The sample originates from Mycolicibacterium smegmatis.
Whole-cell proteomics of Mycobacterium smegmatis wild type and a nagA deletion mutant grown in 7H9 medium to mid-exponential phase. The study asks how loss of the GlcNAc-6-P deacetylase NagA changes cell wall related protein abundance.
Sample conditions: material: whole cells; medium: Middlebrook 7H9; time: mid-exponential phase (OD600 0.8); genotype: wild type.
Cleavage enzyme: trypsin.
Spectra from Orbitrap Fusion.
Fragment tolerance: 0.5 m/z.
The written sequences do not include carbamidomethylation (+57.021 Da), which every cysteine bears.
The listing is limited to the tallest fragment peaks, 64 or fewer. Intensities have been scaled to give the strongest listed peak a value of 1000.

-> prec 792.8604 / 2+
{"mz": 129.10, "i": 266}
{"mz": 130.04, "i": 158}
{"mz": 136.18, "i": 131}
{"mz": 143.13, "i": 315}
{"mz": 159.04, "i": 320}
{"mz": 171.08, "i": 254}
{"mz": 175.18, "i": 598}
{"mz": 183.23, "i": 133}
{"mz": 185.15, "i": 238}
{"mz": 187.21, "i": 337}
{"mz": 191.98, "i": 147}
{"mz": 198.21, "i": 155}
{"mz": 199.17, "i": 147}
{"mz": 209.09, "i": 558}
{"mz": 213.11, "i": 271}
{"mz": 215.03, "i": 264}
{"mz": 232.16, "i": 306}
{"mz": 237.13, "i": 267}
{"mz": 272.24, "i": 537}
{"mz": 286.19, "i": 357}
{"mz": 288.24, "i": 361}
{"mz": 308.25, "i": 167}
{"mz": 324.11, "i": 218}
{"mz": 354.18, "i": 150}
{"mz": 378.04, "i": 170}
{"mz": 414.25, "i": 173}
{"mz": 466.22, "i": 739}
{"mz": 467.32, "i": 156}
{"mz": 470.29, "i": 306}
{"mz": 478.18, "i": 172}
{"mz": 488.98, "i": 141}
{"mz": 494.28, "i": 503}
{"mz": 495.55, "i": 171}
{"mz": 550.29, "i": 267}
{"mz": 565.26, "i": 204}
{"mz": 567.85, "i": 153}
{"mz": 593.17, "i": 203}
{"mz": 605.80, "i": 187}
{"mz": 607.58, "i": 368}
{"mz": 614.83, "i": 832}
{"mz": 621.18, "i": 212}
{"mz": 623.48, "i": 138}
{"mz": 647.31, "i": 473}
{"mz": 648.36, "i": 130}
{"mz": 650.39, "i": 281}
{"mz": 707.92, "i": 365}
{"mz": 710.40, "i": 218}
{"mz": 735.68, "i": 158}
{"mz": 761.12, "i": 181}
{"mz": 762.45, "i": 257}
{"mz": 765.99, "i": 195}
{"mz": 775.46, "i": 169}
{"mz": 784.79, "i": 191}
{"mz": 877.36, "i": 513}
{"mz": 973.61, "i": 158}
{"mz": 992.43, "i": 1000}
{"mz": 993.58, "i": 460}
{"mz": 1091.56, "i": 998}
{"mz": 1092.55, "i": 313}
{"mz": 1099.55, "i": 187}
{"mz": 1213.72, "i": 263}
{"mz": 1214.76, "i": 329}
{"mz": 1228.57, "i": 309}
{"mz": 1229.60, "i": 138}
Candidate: GIDAHVDDDTEELR 99%
Mods: none
Molecular formula: C64H101N19O28
Calculated monoisotopic mass: 1583.7063 Da
Protein's organism: Mycolicibacterium smegmatis
Observed mass: 1583.706 Da
Assigned peaks:
143.13	a2
171.08	b2
175.18	y1
286.19	b3
288.24	y2
466.22	a5
494.28	b5
565.26	a6
614.83	y10^2
647.31	y5
648.36	y5 iso1
650.39	y11^2
707.92	y12^2
762.45	y6
877.36	y7
992.43	y8
993.58	y8 iso1
1091.56	y9
1092.55	y9 iso1
1228.57	y10
1229.60	y10 iso1